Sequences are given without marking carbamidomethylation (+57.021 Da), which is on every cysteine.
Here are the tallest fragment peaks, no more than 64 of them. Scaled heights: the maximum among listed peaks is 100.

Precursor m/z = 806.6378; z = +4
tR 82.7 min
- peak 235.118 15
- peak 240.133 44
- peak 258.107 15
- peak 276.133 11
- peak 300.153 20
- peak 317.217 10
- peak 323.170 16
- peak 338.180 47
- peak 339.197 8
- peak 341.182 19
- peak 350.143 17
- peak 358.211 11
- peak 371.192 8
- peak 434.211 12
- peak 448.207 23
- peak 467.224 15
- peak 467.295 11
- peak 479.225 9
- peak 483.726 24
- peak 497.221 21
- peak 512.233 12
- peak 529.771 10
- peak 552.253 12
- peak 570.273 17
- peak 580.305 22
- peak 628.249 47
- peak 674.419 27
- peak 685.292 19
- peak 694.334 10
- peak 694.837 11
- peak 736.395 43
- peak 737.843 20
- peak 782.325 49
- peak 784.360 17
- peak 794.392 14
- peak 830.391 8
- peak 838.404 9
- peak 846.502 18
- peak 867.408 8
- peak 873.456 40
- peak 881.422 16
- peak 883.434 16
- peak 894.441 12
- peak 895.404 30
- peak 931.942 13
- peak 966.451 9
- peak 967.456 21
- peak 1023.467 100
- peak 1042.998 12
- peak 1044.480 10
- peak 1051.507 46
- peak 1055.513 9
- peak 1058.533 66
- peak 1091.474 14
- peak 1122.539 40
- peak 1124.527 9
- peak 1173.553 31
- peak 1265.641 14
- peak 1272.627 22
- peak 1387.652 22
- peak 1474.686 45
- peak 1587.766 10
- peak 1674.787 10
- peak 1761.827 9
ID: PHDFMPGLAGVPAATSSISDVDGQHGVLEYR (99%)
Mods: none
Formula: C141H215N39O46S
Calculated mass: 3222.5404 Da
Explained intensity: 73%
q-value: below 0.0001
From protein: Citrate synthase (gltA, A0A0K2GD35)
Measured neutral mass: 3222.522 Da
Stretches of unproven order: P1-H2, F4-M5, P6-G7, P12-A13, G23-Q24, G26-V27, Y30-R31
Matched peaks: b(2) = 235.12, internal-PAA = 240.13, y(2) = 338.18, internal-PAAT = 341.18, b(3) = 350.14, b(8) 2+ = 448.21, y(3) = 467.22, b(9) 2+ = 483.73, b(10) 2+ = 512.23, y(9) 2+ = 529.77, y(4) = 580.31, b(5) = 628.25, y(12) 2+ = 694.33, y(12) 2+ isotope = 694.84, y(6) = 736.40, y(13) 2+ = 737.84, b(7) = 782.33, y(14) 2+ = 794.39, a(8) = 867.41, y(7) = 873.46, y(16) 2+ = 881.42, b(8) = 895.40, y(17) 2+ = 931.94, b(9) = 966.45, y(18) 2+ = 967.46, b(10) = 1023.47, y(20)-NH3 2+ = 1043.00, y(20) 2+ = 1051.51, y(9) = 1058.53, b(11) = 1122.54, y(10) = 1173.55, y(11) = 1272.63, y(12) = 1387.65, y(13) = 1474.69, y(14) = 1587.77, y(15) = 1674.79, y(16) = 1761.83

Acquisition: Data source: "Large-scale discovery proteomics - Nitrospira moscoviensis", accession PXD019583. The biological source of the sample is Nitrospira moscoviensis. Sample conditions: run type: fraction series; strain: M-1; genome: NZ_CP011801.1; material: cells; medium: NOB mineral salts medium with nitrite; setting: membrane bioreactor, steady state; extract: soluble protein fraction, high pH reversed-phase fractionated; fraction: high pH fraction 6. The proteins were cleaved with trypsin. Recorded on Q Exactive.